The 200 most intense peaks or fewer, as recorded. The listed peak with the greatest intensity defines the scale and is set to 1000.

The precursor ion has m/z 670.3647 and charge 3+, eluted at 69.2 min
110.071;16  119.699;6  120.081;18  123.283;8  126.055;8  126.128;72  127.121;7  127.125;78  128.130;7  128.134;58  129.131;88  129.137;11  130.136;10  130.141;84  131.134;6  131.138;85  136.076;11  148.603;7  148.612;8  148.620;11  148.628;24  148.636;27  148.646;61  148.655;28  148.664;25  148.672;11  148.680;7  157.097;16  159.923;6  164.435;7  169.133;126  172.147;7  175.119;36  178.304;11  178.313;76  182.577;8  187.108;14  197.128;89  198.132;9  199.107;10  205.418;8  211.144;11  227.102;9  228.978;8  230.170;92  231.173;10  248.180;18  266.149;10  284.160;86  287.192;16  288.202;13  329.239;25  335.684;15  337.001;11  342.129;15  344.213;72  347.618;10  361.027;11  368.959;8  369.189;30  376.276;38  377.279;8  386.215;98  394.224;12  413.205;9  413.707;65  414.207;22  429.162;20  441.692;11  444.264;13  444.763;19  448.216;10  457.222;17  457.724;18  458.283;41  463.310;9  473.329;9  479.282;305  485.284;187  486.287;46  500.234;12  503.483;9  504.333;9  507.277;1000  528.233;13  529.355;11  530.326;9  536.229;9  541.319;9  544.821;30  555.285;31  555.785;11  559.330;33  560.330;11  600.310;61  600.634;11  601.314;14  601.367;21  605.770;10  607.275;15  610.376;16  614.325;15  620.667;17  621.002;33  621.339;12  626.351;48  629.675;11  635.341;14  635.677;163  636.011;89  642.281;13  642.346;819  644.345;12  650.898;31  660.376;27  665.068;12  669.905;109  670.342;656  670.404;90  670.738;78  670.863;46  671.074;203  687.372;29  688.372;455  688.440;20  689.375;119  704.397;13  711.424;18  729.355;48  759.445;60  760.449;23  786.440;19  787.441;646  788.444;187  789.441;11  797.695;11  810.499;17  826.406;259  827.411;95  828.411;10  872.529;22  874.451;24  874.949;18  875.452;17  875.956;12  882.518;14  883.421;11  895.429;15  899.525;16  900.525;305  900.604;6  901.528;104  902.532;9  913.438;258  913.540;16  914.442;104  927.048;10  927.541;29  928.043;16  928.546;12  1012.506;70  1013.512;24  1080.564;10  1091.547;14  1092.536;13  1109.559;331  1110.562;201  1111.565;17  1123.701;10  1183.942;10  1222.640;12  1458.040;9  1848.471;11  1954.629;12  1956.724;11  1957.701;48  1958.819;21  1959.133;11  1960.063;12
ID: [TMT6plex]-VETEVIPVSPEDVPNR
Estimated probability: 99%
Chemical formula: C85[13C]4H146N21[15N]O30 | Theoretical neutral mass: 2008.0680 Da | Share of listed intensity explained: 50% | Bonds covered: 14 of 15 | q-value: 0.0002 | Order not fixed by the main ion series: P14-N15
Peaks accounted for:
787.44	b5
688.37	b4
1109.56	y10
900.53	b6
826.41	y7
913.44	y8
1110.56	y10+i
788.44	b5+i
485.28	y4
169.13	internal PV-CO
689.38	b4+i
901.53	b6+i
914.44	y8+i
386.22	y3
827.41	y7+i
230.17	tag ion
197.13	internal PV
129.13	reporter
284.16	internal PVS
131.14	reporter
130.14	reporter
127.13	reporter
126.13	reporter
1012.51	y9
413.71	y7²⁺
600.31	y5
759.45	a5
128.13	reporter
729.36	y6
486.29	y4+i
458.28	b2
175.12	y1
559.33	b3
555.29	y10²⁺
369.19	y3-NH3
660.38	a4
329.24	b1
1013.51	y9+i
760.45	a5+i
872.53	a6
414.21	y7²⁺+i
429.16	internal SPED
457.72	y8²⁺+i
457.22	y8²⁺
1111.57	y10+2i
895.43	y8-H2O
342.13	internal PED
882.52	b6-H2O
1091.55	y10-H2O
601.31	y5+i
187.11	internal VS
1092.54	y10-NH3
1222.64	y11
555.79	y10²⁺+i
211.14	internal IP
789.44	b5+2i
560.33	b3+i
129.14	reporter
231.17	tag ion+i
828.41	y7+2i
130.14	reporter
266.15	internal PVS-H2O
448.22	y8-H2O²⁺
199.11	internal PE-CO
227.10	internal PE
541.32	b3-H2O
198.13	internal PV+i
413.21	internal VSPE
902.53	b6+2i
127.12	reporter
128.13	reporter
131.13	reporter

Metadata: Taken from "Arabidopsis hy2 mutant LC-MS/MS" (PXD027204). The sample was taken from Arabidopsis thaliana. Conditions of this sample: strain: Col-4; material: seedlings; genotype: wild type; medium: half-strength Murashige and Skoog, 1% sucrose, agar; fraction: 5. The proteins were cleaved with trypsin. Data were collected with HCD fragmentation on Orbitrap Fusion Lumos.